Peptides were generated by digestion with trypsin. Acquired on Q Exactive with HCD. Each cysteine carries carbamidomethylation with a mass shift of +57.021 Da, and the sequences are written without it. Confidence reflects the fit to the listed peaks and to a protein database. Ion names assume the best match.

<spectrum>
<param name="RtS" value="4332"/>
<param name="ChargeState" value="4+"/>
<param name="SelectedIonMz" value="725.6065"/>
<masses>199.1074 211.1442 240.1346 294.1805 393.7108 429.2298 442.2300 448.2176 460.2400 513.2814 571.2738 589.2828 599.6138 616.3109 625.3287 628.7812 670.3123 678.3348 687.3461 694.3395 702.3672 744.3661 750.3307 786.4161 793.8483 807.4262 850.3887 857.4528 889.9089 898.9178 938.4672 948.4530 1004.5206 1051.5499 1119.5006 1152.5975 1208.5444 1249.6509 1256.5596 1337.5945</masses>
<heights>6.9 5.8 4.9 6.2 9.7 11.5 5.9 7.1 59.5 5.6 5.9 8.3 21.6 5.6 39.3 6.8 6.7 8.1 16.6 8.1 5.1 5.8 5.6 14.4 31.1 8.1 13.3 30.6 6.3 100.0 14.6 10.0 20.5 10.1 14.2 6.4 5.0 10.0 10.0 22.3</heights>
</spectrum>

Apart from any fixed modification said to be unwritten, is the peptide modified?
No, none to report.

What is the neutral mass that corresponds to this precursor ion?
The expression (m/z − 1.00728) × 4 evaluates to 2898.397 Da.

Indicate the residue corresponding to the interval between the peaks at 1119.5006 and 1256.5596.
Delta = 137.0590; match: histidine (H) (residue mass 137.0589).

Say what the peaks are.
{"y16^2+": 898.9178, "y4": 460.2400, "y14^2+": 793.8483, "b9": 857.4528, "y16^3+": 599.6138, "b10": 1004.5206, "b7": 687.3461, "b8": 786.4161, "y10": 1119.5006, "y15^2+": 850.3887, "y11": 1256.5596, "y17^2+": 948.4530, "y5": 589.2828, "internal-PISGWH": 678.3348, "b4": 448.2176, "y11^2+": 628.7812, "y16-H2O^2+": 889.9089, "y5-H2O": 571.2738, "y4-H2O": 442.2300, "internal-PI": 211.1442, "b6": 616.3109, "y13^2+": 750.3307, "y6": 702.3672, "internal-PAA": 240.1346}

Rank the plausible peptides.
IGYNPAAVAFVPISGWHGDNMLEPSEK - 0.99

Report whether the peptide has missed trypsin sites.
No, none.

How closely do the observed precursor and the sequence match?
The expected m/z is 725.6075, making the error -1.4 ppm.